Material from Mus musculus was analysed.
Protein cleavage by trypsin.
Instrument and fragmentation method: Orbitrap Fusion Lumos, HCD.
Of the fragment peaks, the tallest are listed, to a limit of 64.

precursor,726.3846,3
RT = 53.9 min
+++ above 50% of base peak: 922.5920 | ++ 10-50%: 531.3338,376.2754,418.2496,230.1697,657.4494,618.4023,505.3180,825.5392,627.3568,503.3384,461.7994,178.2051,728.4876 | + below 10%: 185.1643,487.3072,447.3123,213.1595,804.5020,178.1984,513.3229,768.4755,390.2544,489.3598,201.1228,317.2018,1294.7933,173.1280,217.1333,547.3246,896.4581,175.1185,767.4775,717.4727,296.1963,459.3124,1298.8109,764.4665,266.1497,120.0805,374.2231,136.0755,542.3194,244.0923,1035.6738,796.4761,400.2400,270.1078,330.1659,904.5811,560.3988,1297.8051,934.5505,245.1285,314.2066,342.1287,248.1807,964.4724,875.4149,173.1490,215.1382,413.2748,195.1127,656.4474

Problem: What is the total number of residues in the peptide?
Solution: It has 18 residues.

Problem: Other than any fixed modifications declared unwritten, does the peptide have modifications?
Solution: Yes, the following: a TMT 6/10/11-plex tag on K18.

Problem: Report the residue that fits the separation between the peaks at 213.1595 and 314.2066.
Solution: The gap amounts to 101.0471; the matching residue is threonine (T) at residue mass 101.0477.

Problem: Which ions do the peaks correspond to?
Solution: 376.2754 [y1+]; 505.3180 [y2+]; 618.4023 [y3+]; 717.4727 [y4+]; 804.5020 [y5+]; 213.1595 [b2+]; 314.2066 [b3+]; 413.2748 [b4+]; 542.3194 [b5+]; 487.3072 [y2-H2O+]; 296.1963 [b3-H2O+]; 185.1643 [a2+]; 330.1659 [int(TVE)]; 230.1697 [intact tag]

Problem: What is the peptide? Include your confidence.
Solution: IVTVETEDQAGTESVLEK(tmt) - 99%

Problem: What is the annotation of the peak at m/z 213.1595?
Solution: That's b2+ at m/z 213.1595, in other words the first 2 residues (IV), charge 1+.